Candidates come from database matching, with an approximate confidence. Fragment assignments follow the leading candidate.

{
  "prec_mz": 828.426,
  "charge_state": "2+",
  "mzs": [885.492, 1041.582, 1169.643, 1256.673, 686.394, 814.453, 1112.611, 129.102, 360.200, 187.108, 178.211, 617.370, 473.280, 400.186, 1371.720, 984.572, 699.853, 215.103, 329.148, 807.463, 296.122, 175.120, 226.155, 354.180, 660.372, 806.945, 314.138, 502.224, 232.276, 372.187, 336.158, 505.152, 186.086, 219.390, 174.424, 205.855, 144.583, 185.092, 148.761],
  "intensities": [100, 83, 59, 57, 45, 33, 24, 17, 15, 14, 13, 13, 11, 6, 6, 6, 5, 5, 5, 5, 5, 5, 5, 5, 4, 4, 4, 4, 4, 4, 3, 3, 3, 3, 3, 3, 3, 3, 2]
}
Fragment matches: {"y1": 175.120, "y4": 360.200, "y5": 473.280, "y8": 686.394, "y9": 814.453, "y10": 885.492, "y11": 984.572, "y12": 1041.582, "y13": 1112.611, "y14": 1169.643, "y15": 1256.673, "b2": 215.103, "b4": 329.148, "b5": 400.186, "a2": 187.108, "a5": 372.187, "QG internal": 186.086}
Likeliest peptide: DVGGASGAGVAQGGVLGGAR, almost certain
Mods: none
Chemical formula: C67H114N24O25
Bond coverage: 13 of 19
From protein: Kelch-like protein diablo (LOC113493712, A0A7E5VGR5)
Location: 342-361
Observed mass: 1654.837 Da

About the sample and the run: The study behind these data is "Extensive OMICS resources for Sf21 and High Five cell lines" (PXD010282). The study covers Spodoptera frugiperda and Trichoplusia ni. The peptides result from digestion with trypsin. The software merged each recognised isotope cluster into one peak at charge 1.